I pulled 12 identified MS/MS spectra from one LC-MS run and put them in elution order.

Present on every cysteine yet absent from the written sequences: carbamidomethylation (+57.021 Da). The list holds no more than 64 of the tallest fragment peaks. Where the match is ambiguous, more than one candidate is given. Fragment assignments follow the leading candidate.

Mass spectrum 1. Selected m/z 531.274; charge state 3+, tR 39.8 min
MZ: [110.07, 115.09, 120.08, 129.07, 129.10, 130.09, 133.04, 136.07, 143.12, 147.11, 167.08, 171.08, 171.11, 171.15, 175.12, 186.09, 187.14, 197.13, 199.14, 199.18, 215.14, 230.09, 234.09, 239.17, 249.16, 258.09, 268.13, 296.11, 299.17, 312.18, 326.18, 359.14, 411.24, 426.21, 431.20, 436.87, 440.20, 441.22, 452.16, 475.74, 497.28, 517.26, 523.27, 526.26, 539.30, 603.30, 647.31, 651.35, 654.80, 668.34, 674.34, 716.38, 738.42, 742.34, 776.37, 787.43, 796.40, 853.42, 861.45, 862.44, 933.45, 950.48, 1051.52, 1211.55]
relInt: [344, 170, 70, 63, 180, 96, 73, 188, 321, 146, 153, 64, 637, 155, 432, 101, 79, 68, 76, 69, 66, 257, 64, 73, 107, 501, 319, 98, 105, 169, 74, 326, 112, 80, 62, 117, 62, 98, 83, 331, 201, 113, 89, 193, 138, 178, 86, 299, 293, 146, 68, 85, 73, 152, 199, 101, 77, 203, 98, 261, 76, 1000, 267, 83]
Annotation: {"y1 +R": 175.12, "y2 +H": 312.18, "y3 +V": 411.24, "y4 +Q": 539.30, "y5 +E": 668.34, "y7 +GQ": 853.42, "y8 +P": 950.48, "y8²⁺": 475.74, "y9 +T": 1051.52, "y9²⁺": 526.26, "y10 +C": 1211.55, "y11²⁺ +P": 654.80, "y11³⁺": 436.87, "b2 +VA": 171.11, "b8": 796.40, "y8-NH3": 933.45, "y9-H2O²⁺": 517.26, "a2": 143.12, "int(GQ)": 186.09, "int(PC-CO)": 230.09, "int(PC)": 258.09, "int(PCT)": 359.14, "Imm-H": 110.07, "Imm-C(cam)": 133.04}
Interpretation: VAIPCTPGQEQVHR
Confidence: confident, 99%
Molecular formula: C67H110N22O21S
Cleavages seen: 12 of 13
Source protein: Dynactin subunit 1 (DCTN1, A0A671VQY2)
Precursor neutral mass: 1590.800 Da
Order taken from the database: V1-A2

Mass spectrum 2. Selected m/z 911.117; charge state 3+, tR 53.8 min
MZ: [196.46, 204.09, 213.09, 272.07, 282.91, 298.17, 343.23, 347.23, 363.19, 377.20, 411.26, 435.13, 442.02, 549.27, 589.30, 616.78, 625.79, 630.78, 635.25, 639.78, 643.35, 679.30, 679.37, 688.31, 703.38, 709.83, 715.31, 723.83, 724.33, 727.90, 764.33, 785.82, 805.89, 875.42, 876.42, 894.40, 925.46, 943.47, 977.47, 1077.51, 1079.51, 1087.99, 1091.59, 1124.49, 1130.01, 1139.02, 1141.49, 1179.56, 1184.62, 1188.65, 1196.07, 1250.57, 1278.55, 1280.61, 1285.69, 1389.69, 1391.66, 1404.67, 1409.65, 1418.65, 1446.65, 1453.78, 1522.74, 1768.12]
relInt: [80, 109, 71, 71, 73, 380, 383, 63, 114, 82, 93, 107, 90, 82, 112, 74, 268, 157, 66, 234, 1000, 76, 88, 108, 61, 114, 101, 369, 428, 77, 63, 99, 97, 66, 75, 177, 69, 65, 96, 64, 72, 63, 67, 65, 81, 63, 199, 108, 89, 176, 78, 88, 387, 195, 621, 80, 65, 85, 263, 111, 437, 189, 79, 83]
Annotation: {"y3 +PVK": 343.23, "y11": 1091.59, "y12 +P": 1188.65, "y13 +P": 1285.69, "y13²⁺": 643.35, "y15 +PA": 1453.78, "b6": 715.31, "b10": 1141.49, "b11 +H": 1278.55, "b11²⁺": 639.78, "b12²⁺ +P": 688.31, "b13 +A": 1446.65, "b13²⁺": 723.83, "b21²⁺": 1087.99, "b11-H2O²⁺": 630.78, "b12-H2O²⁺": 679.30, "b22-NH3²⁺": 1130.01, "a11": 1250.57, "a13": 1418.65, "int(TLPV)": 411.26, "b13²⁺ iso1": 724.33}
Interpretation: NSNQDRPMPTHPAPPSTSATSTLPVK
Confidence: fairly confident, 90%
Molecular formula: C115H187N35O40S
Cleavages seen: 9 of 25
Source protein: ASPSCR1 tether for SLC2A4, UBX domain containing (aspscr1, A0A671TLF3)
Precursor neutral mass: 2730.329 Da
Order taken from the database: N1-R6, P7-T10, S16-S21, T22-L23, P24-K26

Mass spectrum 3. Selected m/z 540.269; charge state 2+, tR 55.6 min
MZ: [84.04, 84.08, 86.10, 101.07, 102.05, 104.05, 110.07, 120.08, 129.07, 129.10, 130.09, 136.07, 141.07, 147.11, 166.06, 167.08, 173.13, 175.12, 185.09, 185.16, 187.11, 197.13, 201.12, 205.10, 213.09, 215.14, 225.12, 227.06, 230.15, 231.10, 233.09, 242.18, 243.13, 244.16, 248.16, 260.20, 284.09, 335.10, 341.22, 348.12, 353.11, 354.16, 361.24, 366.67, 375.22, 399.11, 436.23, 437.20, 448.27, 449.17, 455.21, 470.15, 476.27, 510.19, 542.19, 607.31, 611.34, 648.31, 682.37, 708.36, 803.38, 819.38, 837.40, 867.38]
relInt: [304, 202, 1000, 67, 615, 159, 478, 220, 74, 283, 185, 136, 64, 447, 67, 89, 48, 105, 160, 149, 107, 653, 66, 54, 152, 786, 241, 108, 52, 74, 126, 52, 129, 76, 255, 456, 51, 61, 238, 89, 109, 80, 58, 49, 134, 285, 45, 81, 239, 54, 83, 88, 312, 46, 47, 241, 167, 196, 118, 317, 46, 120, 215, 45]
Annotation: {"y1 +K": 147.11, "y2 +L": 260.20, "y3 +D": 375.22, "y4 +T": 476.27, "y5 +M": 607.31, "y6 +T": 708.36, "y7 +E": 837.40, "b2 +EL": 243.13, "y1-H2O": 129.10, "y1-NH3": 130.09, "y2-H2O": 242.18, "y7-H2O": 819.38, "b2-H2O": 225.12, "b3-H2O": 354.16, "b4-H2O": 455.21, "a1": 102.05, "a2": 215.14, "int(TM-CO)": 205.10, "int(ET-H2O)": 213.09, "int(ET)": 231.10, "int(TM)": 233.09, "int(MTD)": 348.12, "int(TMTD)": 449.17, "Imm-E-H2O": 84.04, "Imm-K-NH3": 84.08, "Imm-L/I": 86.10, "Imm-M": 104.05}
Interpretation: ELETMTDLK
Confidence: confident, 99%
Molecular formula: C45H78N10O18S
Cleavages seen: 7 of 8
Source protein: Myosin-9 (MYH9, A0A671YDP7)
Precursor neutral mass: 1078.523 Da
Order taken from the database: E1-L2

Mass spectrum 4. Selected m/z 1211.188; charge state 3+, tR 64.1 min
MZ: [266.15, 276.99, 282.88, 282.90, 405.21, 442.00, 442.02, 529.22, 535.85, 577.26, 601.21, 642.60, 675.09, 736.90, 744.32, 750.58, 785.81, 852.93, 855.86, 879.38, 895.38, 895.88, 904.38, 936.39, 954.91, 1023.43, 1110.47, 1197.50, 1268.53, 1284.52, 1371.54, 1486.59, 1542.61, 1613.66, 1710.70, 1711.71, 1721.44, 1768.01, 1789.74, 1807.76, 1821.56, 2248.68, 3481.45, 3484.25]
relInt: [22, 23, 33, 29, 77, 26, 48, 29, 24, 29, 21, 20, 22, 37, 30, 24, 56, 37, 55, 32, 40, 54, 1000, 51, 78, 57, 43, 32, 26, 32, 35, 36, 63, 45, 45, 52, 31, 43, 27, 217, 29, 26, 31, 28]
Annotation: {"y3 +TER": 405.21, "y5 +GD": 577.26, "y8 +SNT": 879.38, "y9 +G": 936.39, "y10 +S": 1023.43, "y11 +S": 1110.47, "y12 +S": 1197.50, "y13 +S": 1284.52, "y14 +S": 1371.54, "y17 +GGG": 1542.61, "y18 +A": 1613.66, "y19 +P": 1710.70, "y19²⁺": 855.86, "y20 +P": 1807.76, "y20²⁺": 904.38, "y21²⁺ +T": 954.91, "y20-H2O": 1789.74, "y20-H2O²⁺": 895.38, "y20-NH3²⁺": 895.88, "b6-H2O": 529.22, "int(PPA)": 266.15, "y19 iso1": 1711.71}
Interpretation: VTDGSSVTGGGDTTSAGSWTPPAGGGSSSSSGSNTGDTER
Confidence: fairly confident, 90%
Molecular formula: C142H223N45O67
Cleavages seen: 14 of 39
Precursor neutral mass: 3630.542 Da
Order taken from the database: V1-W19, S33-T35, G36-D37, T38-R40

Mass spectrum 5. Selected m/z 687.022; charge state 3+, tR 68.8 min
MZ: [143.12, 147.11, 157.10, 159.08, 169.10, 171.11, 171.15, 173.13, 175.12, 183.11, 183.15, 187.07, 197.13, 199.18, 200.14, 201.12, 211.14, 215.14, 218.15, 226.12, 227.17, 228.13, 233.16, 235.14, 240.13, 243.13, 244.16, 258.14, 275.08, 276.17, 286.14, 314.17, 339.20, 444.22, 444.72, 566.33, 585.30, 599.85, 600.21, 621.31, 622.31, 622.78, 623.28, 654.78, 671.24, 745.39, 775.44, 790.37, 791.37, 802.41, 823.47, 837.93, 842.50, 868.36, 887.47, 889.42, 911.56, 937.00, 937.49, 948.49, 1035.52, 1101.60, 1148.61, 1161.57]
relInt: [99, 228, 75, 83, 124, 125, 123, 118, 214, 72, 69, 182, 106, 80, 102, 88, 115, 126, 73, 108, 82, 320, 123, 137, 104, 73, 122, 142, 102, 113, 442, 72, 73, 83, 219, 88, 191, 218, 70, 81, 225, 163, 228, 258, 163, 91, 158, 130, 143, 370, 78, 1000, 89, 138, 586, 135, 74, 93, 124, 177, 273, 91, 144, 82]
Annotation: {"y1 +R": 175.12, "y7": 775.44, "y10²⁺ +RVT": 566.33, "y14²⁺": 745.39, "y15²⁺ +N": 802.41, "y16²⁺ +A": 837.93, "y17²⁺ +V": 887.47, "y18²⁺ +V": 937.00, "b2 +AD": 187.07, "b3 +V": 286.14, "a2": 159.08, "a3": 258.14, "int(DVV)": 314.17, "y18²⁺ iso1": 937.49}
Interpretation: ADVVANDAGDRVTPAVVAYR
Confidence: fairly confident, 90%
Molecular formula: C88H143N27O30
Cleavages seen: 8 of 19
Source protein: Heat shock protein 14 (HSPA14, A0A671WJS2)
Precursor neutral mass: 2058.044 Da
Order taken from the database: A1-D2, D7-D10, R11-T13, P14-Y19

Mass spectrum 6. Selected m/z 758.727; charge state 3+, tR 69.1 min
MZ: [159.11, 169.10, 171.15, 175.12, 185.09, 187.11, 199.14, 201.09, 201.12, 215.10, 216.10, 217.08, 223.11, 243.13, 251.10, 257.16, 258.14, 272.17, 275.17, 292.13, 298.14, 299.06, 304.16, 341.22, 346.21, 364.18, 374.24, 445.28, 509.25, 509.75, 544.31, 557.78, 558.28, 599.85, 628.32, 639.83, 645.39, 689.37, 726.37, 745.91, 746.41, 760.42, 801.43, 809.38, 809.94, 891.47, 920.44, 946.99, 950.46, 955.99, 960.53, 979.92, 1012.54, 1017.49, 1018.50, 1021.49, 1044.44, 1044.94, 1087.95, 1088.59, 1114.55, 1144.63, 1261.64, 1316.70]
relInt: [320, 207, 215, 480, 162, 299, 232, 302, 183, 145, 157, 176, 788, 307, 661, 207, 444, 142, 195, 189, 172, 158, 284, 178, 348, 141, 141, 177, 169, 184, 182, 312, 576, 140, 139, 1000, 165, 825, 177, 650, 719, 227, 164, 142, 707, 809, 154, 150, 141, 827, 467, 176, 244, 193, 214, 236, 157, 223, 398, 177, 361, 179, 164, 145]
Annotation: {"y1 +R": 175.12, "y11²⁺": 639.83, "y12²⁺ +V": 689.37, "y13²⁺ +I": 745.91, "y14²⁺ +Q": 809.94, "y15²⁺ +Y": 891.47, "y16²⁺ +E": 955.99, "y17²⁺ +I": 1012.54, "b2 +SY": 251.10, "b3 +I": 364.18, "y11-NH3": 1261.64, "y14-NH3²⁺": 801.43, "y16-H2O²⁺": 946.99, "a2": 223.11, "int(QIV)": 341.22, "y13²⁺ iso1": 746.41}
Interpretation: SYIEYQIVPSTTNRPVNHR
Confidence: fairly confident, 90%
Molecular formula: C100H156N30O31
Cleavages seen: 8 of 18
Source protein: Sorting nexin (SNX9, A0A671Y6U7)
Precursor neutral mass: 2273.159 Da
Order taken from the database: S1-Y2, P9-H18

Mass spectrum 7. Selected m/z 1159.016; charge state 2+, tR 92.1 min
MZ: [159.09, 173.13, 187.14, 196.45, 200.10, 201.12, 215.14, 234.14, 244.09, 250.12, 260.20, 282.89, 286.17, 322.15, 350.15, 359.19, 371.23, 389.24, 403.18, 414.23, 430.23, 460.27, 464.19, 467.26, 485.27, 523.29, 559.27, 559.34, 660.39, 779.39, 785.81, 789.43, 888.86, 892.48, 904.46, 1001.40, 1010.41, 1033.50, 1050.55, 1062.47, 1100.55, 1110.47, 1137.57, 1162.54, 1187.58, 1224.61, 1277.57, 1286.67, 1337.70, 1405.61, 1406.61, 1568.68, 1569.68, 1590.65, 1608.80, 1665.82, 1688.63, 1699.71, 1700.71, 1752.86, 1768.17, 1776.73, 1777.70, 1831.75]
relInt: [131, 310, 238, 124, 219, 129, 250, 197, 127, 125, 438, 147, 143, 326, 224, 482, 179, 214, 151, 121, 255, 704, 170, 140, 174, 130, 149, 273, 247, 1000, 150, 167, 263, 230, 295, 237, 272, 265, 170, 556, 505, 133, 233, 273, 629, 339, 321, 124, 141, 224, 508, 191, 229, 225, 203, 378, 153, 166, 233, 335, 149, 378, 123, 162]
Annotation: {"y2 +SK": 234.14, "y10": 1100.55, "y11 +S": 1187.58, "b2 +WY": 350.15, "b3 +N": 464.19, "a2": 322.15, "Imm-W": 159.09}
Interpretation: WYNYDDSSVSPANEDQIVSK
Confidence: fairly confident, 90%
Molecular formula: C101H145N25O38
Cleavages seen: 5 of 19
Source protein: Ubiquitin carboxyl-terminal hydrolase 15 (USP15, A0A671TSP2)
Precursor neutral mass: 2316.017 Da
Order taken from the database: W1-Y2, Y4-V9, P11-V18, S19-K20
Apparently also in the isolation window: VSDTYSGPSSLSSSALPEATAYK [z=2] - b4 403.18, y7 779.39, y8 892.48, y10 1050.55, y11 1137.57, y12 1224.61, y13 1337.70, y16 1608.80, y17 1665.82, y18 1752.86

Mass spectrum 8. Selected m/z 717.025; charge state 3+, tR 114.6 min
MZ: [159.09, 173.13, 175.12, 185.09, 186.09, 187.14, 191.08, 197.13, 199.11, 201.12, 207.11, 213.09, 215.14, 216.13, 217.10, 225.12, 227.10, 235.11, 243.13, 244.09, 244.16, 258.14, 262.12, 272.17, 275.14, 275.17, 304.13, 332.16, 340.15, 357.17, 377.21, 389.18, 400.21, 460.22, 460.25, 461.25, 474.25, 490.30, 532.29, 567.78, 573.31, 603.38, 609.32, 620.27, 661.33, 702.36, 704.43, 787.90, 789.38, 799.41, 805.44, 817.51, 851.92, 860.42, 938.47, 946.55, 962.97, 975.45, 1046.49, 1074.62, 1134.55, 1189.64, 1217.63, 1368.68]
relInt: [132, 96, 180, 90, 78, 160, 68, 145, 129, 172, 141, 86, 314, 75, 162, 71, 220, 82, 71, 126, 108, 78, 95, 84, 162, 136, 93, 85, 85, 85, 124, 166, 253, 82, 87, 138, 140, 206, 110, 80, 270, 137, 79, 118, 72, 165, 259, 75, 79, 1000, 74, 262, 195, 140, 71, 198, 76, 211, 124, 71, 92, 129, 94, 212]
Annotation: {"y1 +R": 175.12, "y2 +P": 272.17, "y4 +AM": 474.25, "y5 +V": 573.31, "y6 +E": 702.36, "y7 +P": 799.41, "y7²⁺": 400.21, "y12": 1368.68, "b2 +FS": 235.11, "b2-H2O": 217.10, "b3-H2O": 304.13, "b8-H2O": 860.42, "a2": 207.11, "int(SPF)": 332.16, "int(PFSK)": 460.25}
Interpretation: FSSPFSKPEETLPEVAMPR
Confidence: fairly confident, 90%
Molecular formula: C97H149N23O30S
Cleavages seen: 8 of 18
Source protein: Mucin-5AC-like (LOC115574765, A0A671YMJ9)
Precursor neutral mass: 2148.053 Da
Order taken from the database: F1-S2, S3-K7, P8-L12, A16-M17
Apparently also in the isolation window: ELDQELTILTTR [z=2] - b2 243.13, y3 377.21, y4 490.30, y5 603.38, y6 704.43, y7 817.51, y8 946.55, y10 1189.64

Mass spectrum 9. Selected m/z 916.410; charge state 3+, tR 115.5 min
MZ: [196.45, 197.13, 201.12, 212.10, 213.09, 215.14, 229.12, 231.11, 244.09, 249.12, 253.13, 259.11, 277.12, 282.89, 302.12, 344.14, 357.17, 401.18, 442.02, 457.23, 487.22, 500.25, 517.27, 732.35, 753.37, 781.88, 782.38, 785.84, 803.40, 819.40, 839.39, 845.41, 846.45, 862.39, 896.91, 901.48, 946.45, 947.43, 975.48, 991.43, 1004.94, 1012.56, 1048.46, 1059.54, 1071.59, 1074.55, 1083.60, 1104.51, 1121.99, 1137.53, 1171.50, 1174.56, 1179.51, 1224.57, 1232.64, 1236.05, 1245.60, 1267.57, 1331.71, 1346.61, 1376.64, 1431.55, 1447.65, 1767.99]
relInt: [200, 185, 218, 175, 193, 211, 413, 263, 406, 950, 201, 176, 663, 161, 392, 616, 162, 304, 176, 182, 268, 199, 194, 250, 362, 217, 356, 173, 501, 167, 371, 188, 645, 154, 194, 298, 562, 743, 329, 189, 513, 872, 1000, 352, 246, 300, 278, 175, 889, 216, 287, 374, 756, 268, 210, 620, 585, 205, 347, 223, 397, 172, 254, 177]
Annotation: {"y5": 517.27, "y8 +QGT": 803.40, "y13²⁺": 732.35, "y14²⁺ +V": 781.88, "y15²⁺ +D": 839.39, "y16²⁺ +D": 896.91, "y17²⁺ +T": 947.43, "y18²⁺ +D": 1004.94, "y19²⁺ +S": 1048.46, "y20²⁺ +F": 1121.99, "y21²⁺ +D": 1179.51, "y22²⁺ +I": 1236.05, "b2 +EF": 277.12, "b2-H2O": 259.11, "b4-H2O": 487.22, "b13-NH3²⁺": 785.84, "a2": 249.12, "int(TPAS)": 357.17, "y14²⁺ iso1": 782.38}
Interpretation: EFIDFSDTDDVFRNQDQGTPASSR
Confidence: confident, 99%
Molecular formula: C116H171N33O45
Cleavages seen: 12 of 23
Source protein: Exportin-4 (XPO4, A0A671UDI4)
Precursor neutral mass: 2746.208 Da
Order taken from the database: E1-F2, F12-D16, Q17-T19, P20-R24
Apparently also in the isolation window: IDDLMADITEQQDVAR [z=2] - b2 229.12, b3 344.14, b4 457.23, y7 845.41, y8 946.45, y9 1059.54, y10 1174.56, y11 1245.60, y12 1376.64

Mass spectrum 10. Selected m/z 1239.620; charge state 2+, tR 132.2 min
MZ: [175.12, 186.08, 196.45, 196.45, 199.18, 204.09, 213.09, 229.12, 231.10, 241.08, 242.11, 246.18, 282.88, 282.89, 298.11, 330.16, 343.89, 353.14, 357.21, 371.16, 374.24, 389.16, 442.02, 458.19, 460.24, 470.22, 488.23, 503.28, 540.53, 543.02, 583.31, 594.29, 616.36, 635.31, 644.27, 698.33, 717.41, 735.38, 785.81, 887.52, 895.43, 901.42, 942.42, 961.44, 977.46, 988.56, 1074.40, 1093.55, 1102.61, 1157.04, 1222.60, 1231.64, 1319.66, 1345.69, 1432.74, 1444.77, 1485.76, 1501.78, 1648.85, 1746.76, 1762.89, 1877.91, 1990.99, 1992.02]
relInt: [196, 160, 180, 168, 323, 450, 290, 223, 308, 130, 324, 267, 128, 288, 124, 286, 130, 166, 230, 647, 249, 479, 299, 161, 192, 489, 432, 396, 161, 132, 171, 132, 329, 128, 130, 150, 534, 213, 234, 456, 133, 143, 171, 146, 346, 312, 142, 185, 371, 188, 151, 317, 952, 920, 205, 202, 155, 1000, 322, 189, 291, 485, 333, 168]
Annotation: {"y2 +VK": 246.18, "y3 +Q": 374.24, "y4 +E": 503.28, "y5 +L": 616.36, "y6 +T": 717.41, "y8 +GL": 887.52, "y9 +T": 988.56, "y10 +N": 1102.61, "y11 +E": 1231.64, "y12 +N": 1345.69, "y13 +V": 1444.77, "y14 +G": 1501.78, "y15 +F": 1648.85, "y16 +N": 1762.89, "y17 +D": 1877.91, "y18 +L": 1990.99, "b4": 389.16, "b5 +V": 488.23, "b9": 977.46, "y3-NH3": 357.21, "b3-H2O": 242.11, "b4-H2O": 371.16, "b5-H2O": 470.22, "b6-H2O": 583.31, "b7-H2O": 698.33, "a5": 460.24, "int(TE-H2O)": 213.09, "int(EV)": 229.12, "int(TE)": 231.10, "int(TEV)": 330.16}
Interpretation: SATEVLDNFGVNENTGLTLEQVK
Confidence: confident, 99%
Molecular formula: C106H172N28O40
Cleavages seen: 17 of 22
Source protein: Calcium-transporting ATPase (ATP2A3, A0A671TVP8)
Precursor neutral mass: 2477.225 Da
Order taken from the database: S1-E4, G16-L17, V22-K23

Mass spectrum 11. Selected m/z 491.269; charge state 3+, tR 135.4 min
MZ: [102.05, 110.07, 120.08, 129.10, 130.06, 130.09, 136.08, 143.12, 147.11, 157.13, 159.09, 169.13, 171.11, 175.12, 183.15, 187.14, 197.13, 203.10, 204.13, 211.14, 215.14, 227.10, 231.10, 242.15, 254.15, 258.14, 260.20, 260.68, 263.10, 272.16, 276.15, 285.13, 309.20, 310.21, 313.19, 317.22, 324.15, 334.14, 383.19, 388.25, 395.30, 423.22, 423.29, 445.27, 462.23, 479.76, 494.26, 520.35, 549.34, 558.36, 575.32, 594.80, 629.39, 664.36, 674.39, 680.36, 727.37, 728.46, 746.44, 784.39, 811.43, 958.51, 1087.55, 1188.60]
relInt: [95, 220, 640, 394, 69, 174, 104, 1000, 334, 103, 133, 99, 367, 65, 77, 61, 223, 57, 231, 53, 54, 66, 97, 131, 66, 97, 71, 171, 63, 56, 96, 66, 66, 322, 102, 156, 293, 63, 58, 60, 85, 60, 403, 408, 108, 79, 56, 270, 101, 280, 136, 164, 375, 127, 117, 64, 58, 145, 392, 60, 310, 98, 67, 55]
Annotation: {"y1 +K": 147.11, "y2 +E": 276.15, "y3 +W": 462.23, "y4 +L": 575.32, "y5 +V": 674.39, "y6 +H": 811.43, "y7 +F": 958.51, "y7²⁺": 479.76, "y8 +E": 1087.55, "y9 +T": 1188.60, "y9²⁺": 594.80, "b2 +LG": 171.11, "y1-H2O": 129.10, "y1-NH3": 130.09, "y2-H2O": 258.14, "a2": 143.12, "int(GLT-H2O)": 254.15, "int(GLT)": 272.16, "Imm-E": 102.05, "Imm-H": 110.07, "Imm-F": 120.08, "Imm-W": 159.09}
Interpretation: LGLTEFHVLWEK
Confidence: confident, 99%
Molecular formula: C71H106N16O18
Cleavages seen: 10 of 11
Precursor neutral mass: 1470.785 Da
Order taken from the database: L1-G2

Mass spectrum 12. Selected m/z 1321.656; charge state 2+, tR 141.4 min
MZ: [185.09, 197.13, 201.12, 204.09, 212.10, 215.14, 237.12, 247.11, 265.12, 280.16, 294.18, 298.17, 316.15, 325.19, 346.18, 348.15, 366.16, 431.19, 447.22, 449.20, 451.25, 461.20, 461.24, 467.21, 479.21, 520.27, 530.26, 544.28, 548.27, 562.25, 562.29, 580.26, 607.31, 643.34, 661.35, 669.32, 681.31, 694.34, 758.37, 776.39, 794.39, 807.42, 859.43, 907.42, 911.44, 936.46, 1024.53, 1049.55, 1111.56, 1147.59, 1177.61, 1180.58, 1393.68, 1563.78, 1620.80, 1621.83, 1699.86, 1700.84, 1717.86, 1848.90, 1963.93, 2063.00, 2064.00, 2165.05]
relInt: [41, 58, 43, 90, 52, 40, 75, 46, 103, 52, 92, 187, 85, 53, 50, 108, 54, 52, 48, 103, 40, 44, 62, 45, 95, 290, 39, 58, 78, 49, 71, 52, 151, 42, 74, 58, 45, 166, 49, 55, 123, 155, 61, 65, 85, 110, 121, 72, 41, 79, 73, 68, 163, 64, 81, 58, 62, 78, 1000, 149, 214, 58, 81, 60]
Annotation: {"y2 +FK": 294.18, "y4 +PE": 520.27, "y5 +S": 607.31, "y6 +S": 694.34, "y7 +L": 807.42, "y8 +E": 936.46, "y9 +L": 1049.55, "y10 +Q": 1177.61, "y12 +SE": 1393.68, "y14 +GI": 1563.78, "y15 +G": 1620.80, "y16 +P": 1717.86, "y16²⁺": 859.43, "y17 +M": 1848.90, "y18 +D": 1963.93, "y19 +V": 2063.00, "b2 +IT": 215.14, "b7": 794.39, "y16-H2O": 1699.86, "y16-NH3": 1700.84, "b2-H2O": 197.13, "b3-H2O": 298.17, "b4-H2O": 461.24, "b5-H2O": 562.29, "b6-H2O": 661.35, "b7-H2O": 776.39, "b8-H2O": 907.42, "int(SP)": 185.09, "int(TV)": 201.12, "int(PGG)": 212.10, "int(TY-CO)": 237.12, "int(TY-H2O)": 247.11, "int(TY)": 265.12, "int(TVD)": 316.15, "int(PGGI)": 325.19, "int(TTY-H2O)": 348.15, "int(TTY)": 366.16, "int(SPEF)": 461.20, "int(TTYT)": 467.21, "int(YTVD)": 479.21, "y19 iso1": 2064.00}
Interpretation: ITTYTVDMPGGISEQLELSSPEFK
Confidence: fairly confident, 90%
Molecular formula: C117H184N26O41S
Cleavages seen: 16 of 23
Source protein: AHNAK nucleoprotein (AHNAK, A0A671VWS5)
Precursor neutral mass: 2641.297 Da
Order taken from the database: I1-T2, T3-T5, G11-I12, S13-E14, P21-E22, F23-K24

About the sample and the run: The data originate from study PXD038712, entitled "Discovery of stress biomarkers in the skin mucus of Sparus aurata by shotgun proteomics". The biological material was derived from Sparus aurata. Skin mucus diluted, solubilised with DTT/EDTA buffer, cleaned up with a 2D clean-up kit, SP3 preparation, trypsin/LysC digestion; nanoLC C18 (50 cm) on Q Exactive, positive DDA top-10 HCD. The sample: material: skin mucus; treatment: hypoxia. The protease here was trypsin. Run on Q Exactive.